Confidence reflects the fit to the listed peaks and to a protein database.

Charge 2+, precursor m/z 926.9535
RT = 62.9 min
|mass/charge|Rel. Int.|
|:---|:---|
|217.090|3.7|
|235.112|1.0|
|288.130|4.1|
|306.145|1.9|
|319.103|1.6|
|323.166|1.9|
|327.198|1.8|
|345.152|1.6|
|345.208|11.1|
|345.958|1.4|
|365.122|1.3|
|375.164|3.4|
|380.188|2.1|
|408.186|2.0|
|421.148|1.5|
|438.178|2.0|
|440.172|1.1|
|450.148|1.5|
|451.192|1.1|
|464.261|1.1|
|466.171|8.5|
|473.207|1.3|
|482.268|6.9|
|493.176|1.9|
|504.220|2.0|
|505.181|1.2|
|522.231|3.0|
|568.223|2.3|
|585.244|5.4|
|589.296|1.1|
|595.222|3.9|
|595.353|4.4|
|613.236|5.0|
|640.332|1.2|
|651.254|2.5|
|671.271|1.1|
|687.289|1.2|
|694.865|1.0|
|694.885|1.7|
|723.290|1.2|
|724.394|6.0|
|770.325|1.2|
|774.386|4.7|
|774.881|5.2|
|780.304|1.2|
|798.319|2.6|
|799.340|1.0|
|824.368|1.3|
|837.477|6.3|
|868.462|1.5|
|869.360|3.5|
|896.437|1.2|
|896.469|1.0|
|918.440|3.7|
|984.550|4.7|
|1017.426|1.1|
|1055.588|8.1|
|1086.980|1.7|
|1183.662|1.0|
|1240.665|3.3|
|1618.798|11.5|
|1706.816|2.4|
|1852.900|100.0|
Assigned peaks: y3 at 345.208; y4 at 482.268; y5 at 595.353; y6 at 724.394; y7 at 837.477; y8 at 984.550; y9 at 1055.588; y10 at 1183.662; y11 at 1240.665; y13 2+ at 774.386; y14 at 1618.798; b2 at 235.112; b3 at 306.145; b4 at 466.171; b5 at 613.236; b7 at 798.319; b8 at 869.360; b15 at 1706.816; y3-H2O at 327.198; y4-H2O at 464.261; b3-H2O at 288.130; b5-H2O at 595.222; b7-H2O at 780.304; a4 at 438.178; a5 at 585.244; a7 at 770.325; p-NH3 2+ at 918.440; p at 1852.900; y13 2+ isotope at 774.881
Best candidate: FSAC[Carbamidomethyl]FGQAFLELHPTK, very strong, 99%
Formula: C86H125N21O23S | Calculated monoisotopic mass: 1851.8978 Da | Mass error: -2.9 ppm | Explained intensity: 80% | Cleavages seen: 13 of 15 | Neutral mass: 1851.892 Da | Termini: one end was not made by the enzyme

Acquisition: Digestion: trypsin.